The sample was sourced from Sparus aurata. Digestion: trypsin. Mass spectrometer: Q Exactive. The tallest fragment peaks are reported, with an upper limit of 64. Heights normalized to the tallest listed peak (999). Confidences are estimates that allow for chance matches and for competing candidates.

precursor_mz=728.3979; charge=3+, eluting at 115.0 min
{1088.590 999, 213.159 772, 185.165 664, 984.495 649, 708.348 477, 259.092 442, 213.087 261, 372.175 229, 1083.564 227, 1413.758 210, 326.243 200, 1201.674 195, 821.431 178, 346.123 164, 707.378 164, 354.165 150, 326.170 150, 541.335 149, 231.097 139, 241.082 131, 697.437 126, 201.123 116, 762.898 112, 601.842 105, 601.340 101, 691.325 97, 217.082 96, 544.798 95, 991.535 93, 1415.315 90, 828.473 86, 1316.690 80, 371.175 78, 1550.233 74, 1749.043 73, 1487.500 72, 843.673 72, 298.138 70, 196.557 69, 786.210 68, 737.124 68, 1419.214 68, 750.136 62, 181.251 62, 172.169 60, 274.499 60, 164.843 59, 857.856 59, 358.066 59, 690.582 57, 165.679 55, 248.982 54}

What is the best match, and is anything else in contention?
VLIVTDEPDLPYMRPPLSK
Reliability: 99%

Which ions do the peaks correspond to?
- a2, 185.165
- int VT, 201.123
- int PD, 213.087
- b2, 213.159
- int TD, 217.082
- int PDL, 326.170
- b3, 326.243
- int TDE, 346.123
- y5, 541.335
- y9++, 544.798
- y10++, 601.340
- y10++ 13C, 601.842
- y6, 697.437
- y12++, 707.378
- y13-H2O++, 762.898
- y7, 828.473
- y8, 991.535
- y9, 1088.590
- y10, 1201.674
- y11, 1316.690
- y12, 1413.758

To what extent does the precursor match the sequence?
Using the theoretical m/z of 728.3975, one obtains an error of +0.5 ppm.

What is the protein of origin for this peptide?
Apoptosis-inducing factor 1, mitochondrial (AIFM1, A0A671W916), residues 364 to 382.

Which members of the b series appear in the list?
b2 and b3.

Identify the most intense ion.
The ion at m/z 1088.590 is y9, corresponding to the last 9 residues (PYMRPPLSK), charge 1+.